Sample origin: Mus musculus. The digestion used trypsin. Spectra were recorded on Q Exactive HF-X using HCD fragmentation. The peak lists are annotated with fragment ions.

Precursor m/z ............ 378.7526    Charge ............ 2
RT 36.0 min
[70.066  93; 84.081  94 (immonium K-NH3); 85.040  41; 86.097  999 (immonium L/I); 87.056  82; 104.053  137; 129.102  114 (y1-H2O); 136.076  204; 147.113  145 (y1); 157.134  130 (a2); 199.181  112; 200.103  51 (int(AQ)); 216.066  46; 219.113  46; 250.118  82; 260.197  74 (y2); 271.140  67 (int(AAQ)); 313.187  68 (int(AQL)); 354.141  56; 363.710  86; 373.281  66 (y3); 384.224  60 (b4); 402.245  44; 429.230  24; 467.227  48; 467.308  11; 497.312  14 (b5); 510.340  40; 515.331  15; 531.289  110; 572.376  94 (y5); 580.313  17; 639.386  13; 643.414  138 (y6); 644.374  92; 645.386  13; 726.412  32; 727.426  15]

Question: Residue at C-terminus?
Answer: Lysine, i.e. K.

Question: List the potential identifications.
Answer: IAAQLLK [0.95]

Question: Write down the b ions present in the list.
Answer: b4 and b5.

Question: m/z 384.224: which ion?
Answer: m/z 384.224 is identified as b4, representing the first 4 residues (IAAQ), charge 1+.